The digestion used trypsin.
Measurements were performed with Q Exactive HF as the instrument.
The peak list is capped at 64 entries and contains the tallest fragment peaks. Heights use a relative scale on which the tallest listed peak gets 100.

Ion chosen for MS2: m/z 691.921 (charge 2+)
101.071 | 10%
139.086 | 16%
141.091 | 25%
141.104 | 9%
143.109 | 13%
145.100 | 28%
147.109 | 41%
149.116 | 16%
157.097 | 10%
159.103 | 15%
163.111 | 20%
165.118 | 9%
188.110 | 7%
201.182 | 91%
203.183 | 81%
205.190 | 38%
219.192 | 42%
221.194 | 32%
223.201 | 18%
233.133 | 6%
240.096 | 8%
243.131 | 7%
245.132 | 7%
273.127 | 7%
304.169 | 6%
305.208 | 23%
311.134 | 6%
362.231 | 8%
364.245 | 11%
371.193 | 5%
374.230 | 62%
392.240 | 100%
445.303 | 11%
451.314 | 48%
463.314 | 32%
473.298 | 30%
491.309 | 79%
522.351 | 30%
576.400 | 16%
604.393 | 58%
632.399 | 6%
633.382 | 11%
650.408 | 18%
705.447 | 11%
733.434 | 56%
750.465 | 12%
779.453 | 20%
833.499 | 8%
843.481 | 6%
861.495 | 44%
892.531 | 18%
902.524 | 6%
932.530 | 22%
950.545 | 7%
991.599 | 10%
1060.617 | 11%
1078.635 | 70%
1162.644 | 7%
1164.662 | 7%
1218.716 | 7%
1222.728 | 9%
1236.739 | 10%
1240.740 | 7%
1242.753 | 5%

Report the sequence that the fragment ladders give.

The precursor has m/z 691.921 and charge 2+, which gives a neutral mass of 1381.827 Da.

Reading from the C-terminal end, the y series starts at water plus a proton (19.018):
y1 451.314: +432.296 = K(+304.21)
y2 522.351: +71.037 = A
y3 650.408: +128.057 = Q
y4 779.453: +129.045 = E
y5 892.531: +113.078 = L/I
y6 991.599: +99.068 = V
MH+ - last y ion: 391.24 = S with the terminal +304.21

In the b series, reading runs from the N-terminus and begins at a proton (1.007):
b1 392.240: +391.233 = S with the terminal +304.21
b2 491.309: +99.069 = V
b3 604.393: +113.084 = L/I
b4 733.434: +129.041 = E
b5 861.495: +128.061 = Q
b6 932.530: +71.035 = A
From the end of the b ladder to the whole peptide (MH+, less water): 432.29 = K(+304.21)

The peptide in the match is [iTRAQ8plex]-SVLEQAK[iTRAQ8plex], at 1381.839 Da by calculation. These steps cannot tell L from I.

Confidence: 0.99
Assignments:
mz,ion
101.071,Imm-Q
243.131,internal-LE
305.208,intact tag
364.245,a1
392.240,b1
451.314,y1
463.314,a2
473.298,b2-18
491.309,b2
522.351,y2
576.400,a3
604.393,b3
632.399,y3-18
633.382,y3-17
650.408,y3
733.434,b4
779.453,y4
833.499,a5
843.481,b5-18
861.495,b5
892.531,y5
932.530,b6
991.599,y6